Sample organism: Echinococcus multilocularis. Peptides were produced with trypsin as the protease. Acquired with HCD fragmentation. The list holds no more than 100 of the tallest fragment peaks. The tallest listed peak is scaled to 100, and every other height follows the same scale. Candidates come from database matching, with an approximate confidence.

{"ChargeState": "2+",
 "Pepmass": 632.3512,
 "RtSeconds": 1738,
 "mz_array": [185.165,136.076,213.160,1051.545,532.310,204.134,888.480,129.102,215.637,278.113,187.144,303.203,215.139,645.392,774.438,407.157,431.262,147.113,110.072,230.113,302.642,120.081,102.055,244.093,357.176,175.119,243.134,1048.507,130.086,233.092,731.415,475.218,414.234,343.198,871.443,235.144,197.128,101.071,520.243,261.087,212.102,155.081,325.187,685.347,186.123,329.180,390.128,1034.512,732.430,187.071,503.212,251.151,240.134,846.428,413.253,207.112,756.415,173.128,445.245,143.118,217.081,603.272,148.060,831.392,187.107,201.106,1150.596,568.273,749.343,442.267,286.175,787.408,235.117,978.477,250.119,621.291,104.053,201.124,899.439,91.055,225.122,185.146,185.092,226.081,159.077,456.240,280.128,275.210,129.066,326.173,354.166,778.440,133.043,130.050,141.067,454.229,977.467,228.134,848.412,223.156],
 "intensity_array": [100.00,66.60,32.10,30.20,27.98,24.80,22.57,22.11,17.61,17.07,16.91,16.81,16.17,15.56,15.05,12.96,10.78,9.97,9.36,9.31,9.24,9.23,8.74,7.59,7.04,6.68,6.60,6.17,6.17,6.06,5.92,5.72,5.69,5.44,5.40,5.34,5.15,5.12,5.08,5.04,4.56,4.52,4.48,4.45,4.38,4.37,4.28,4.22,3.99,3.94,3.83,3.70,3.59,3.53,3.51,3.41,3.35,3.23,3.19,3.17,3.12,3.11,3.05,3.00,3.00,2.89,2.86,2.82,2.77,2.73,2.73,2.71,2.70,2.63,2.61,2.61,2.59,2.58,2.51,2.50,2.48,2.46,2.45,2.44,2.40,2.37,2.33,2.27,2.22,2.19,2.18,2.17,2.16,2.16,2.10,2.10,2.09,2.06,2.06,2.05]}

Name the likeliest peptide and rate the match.
LVYNELTQVGK (0.99)

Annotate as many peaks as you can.
y1 at 147.11, y2 at 204.13, y3 at 303.20, y4 at 431.26, y5 at 532.31, y6 at 645.39, y7 at 774.44, y8 at 888.48, y9 at 1051.55, b2 at 213.16, y1-H2O at 129.10, y1-NH3 at 130.09, y2-H2O at 186.12, y2-NH3 at 187.11, y3-NH3 at 286.18, y4-H2O at 413.25, y4-NH3 at 414.23, y9-NH3 at 1034.51, a2 at 185.17, int(LT-CO) at 187.14, int(LT-H2O) at 197.13, int(TQ-H2O) at 212.10, int(LT) at 215.14, int(EL-H2O) at 225.12, int(NE-H2O) at 226.08, int(QV) at 228.13, int(TQ) at 230.11, int(EL) at 243.13, int(NE) at 244.09, int(YN-CO) at 250.12, int(YN) at 278.11, int(LTQ-H2O) at 325.19, int(TQV) at 329.18, int(LTQ) at 343.20, int(NEL) at 357.18, int(YNE) at 407.16, int(LTQV) at 442.27, int(YNEL) at 520.24, imm. Q at 101.07, imm. E at 102.06, imm. Y at 136.08